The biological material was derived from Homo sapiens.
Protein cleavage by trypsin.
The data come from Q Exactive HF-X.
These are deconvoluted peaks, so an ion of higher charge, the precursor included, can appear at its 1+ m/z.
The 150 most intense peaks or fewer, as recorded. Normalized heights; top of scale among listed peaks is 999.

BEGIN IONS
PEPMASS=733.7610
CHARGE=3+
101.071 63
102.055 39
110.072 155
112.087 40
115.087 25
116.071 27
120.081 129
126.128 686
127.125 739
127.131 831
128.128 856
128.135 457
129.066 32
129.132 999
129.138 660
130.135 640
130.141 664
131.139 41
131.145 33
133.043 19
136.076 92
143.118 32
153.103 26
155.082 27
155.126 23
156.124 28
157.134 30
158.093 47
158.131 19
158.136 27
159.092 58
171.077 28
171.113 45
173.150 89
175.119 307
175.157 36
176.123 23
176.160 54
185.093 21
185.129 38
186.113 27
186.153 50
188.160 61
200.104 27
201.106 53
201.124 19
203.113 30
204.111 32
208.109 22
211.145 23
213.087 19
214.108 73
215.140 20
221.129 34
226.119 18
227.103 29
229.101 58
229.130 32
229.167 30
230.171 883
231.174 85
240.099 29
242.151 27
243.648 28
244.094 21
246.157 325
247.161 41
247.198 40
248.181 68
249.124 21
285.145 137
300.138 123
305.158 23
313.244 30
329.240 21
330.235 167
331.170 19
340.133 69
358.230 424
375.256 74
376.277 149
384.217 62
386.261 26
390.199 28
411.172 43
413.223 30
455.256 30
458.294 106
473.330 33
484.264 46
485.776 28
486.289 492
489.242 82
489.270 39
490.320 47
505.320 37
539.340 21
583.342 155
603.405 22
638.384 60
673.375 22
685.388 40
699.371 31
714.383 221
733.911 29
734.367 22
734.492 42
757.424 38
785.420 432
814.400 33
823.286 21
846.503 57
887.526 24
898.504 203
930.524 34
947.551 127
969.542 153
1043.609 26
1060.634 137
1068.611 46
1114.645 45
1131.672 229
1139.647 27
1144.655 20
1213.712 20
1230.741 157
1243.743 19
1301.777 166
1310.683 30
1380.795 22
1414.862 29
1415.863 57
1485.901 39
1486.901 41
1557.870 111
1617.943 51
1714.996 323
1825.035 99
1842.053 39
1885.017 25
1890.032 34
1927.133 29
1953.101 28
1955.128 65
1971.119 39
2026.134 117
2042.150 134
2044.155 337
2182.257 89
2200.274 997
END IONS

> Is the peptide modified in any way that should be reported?
Affirmative: a TMT 6/10/11-plex tag on the N-terminus and a TMT 6/10/11-plex tag on K12.

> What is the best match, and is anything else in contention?
(+229.16)-QQPMALAVALTK(+229.16)GGEAR - high, 99%

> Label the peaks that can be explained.
immonium Q: 101.07
immonium E: 102.06
immonium R-NH3: 112.09
reporter: 126.13
reporter: 127.13
reporter: 127.13
reporter: 128.13
reporter: 128.14
reporter: 129.13
reporter: 129.14
reporter: 130.14
reporter: 130.14
reporter: 131.14
reporter: 131.15
int(AV-CO): 143.12
int(AL-CO): 157.13
y1-NH3: 158.09
int(AV): 171.11
y1: 175.12
y1 isotope: 176.12
int(AL): 185.13
int(PM-CO): 201.11
int(LT): 215.14
int(QP): 226.12
int(PM): 229.10
y2-NH3: 229.13
whole tag: 230.17
whole tag isotope: 231.17
int(AVA): 242.15
int(GGE): 244.09
y2: 246.16
y2 isotope: 247.16
int(PMA): 300.14
a1: 330.24
b1: 358.23
int(PMAL): 413.22
a2: 458.29
int(PMALA): 484.26
b2: 486.29
y5: 489.24
b3: 583.34
b4: 714.38
a5: 757.42
b5: 785.42
y6: 846.50
b6: 898.50
y7-NH3: 930.52
y7: 947.55
b7: 969.54
y8-NH3: 1043.61
y8: 1060.63
b8: 1068.61
y9-NH3: 1114.65
y9: 1131.67
b9: 1139.65
y10-NH3: 1213.71
y10: 1230.74
y11: 1301.78
y12: 1414.86
y13: 1485.90
y13 isotope: 1486.90
y16-NH3: 1825.04
y16: 1842.05

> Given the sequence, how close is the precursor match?
That is an error of 0.0 ppm, since the calculated m/z is 733.7610.